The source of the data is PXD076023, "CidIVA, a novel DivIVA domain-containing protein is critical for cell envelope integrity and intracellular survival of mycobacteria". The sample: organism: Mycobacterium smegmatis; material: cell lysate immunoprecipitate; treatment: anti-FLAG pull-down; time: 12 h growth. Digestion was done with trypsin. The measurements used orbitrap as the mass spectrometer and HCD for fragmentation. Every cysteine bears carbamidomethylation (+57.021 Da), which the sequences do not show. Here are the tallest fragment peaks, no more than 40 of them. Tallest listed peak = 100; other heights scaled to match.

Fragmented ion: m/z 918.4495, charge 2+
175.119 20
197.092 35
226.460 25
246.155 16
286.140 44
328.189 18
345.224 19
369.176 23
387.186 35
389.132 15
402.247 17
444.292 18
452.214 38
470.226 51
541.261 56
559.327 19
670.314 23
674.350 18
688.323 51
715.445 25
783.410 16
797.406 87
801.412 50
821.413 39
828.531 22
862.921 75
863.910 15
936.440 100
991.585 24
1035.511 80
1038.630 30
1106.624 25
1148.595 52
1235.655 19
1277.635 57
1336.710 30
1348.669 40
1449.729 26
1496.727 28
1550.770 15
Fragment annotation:
175.119: y1 +R
246.155: y2 +A
345.224: y3 +V
444.292: y4 +V
559.327: y5 +D
674.350: y6 +D
821.413: y7 +F
936.440: y8 +D
1035.511: y9 +V
1148.595: y10 +L
1277.635: y11 +E
1348.669: y12 +A
1449.729: y13 +T
1550.770: y14 +T
286.140: b3 +(+42.01)-TAA
387.186: b4 +T
688.323: b7 +TAE
801.412: b8 +L
197.092: b2-H2O
369.176: b4-H2O
470.226: b5-H2O
541.261: b6-H2O
670.314: b7-H2O
328.189: internal LVD
Proposed sequence: (+42.01)-TAATTAELVDFDDVVAR
Est. probability: 0.99
Modifications: acetylation on the N-terminus; Elemental formula: C79H126N20O30; Mass error: -5.7 ppm; Backbone bonds with an ion: 14 of 16; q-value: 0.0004; Neutral mass: 1834.884 Da; Order not fixed by the main ion series: T1-A3